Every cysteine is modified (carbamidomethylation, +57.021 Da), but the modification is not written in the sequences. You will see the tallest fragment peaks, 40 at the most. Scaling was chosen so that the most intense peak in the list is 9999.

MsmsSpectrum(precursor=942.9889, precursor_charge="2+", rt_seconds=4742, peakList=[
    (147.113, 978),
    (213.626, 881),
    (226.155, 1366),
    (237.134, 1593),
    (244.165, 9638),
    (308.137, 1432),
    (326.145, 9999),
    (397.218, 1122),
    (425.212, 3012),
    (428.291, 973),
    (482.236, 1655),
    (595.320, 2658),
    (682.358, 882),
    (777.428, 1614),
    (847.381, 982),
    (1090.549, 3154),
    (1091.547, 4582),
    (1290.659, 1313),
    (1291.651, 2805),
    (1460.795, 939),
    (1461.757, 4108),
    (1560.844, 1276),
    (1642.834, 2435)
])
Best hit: STHVGLSLPDDTAYALPK
Confidence: high
Modified residues: none | Elemental formula: C84H133N21O28 | Calculated monoisotopic mass: 1883.9629 Da | Bond coverage: 9 of 17 | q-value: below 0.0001
Annotated peaks: 147.11 (y1), 226.16 (y2-H2O), 237.13 (internal HV), 244.17 (y2), 308.14 (b3-H2O), 326.15 (b3), 397.22 (a4), 425.21 (b4), 428.29 (y4), 482.24 (b5), 595.32 (b6), 682.36 (b7), 777.43 (b8-H2O), 1090.55 (y10), 1290.66 (y12)

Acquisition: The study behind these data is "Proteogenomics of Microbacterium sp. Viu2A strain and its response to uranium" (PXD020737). Organism of origin: Microbacterium sp. Recorded for this sample: strain: Viu2A. The protease used was trypsin. For these measurements the instrument was Q Exactive HF.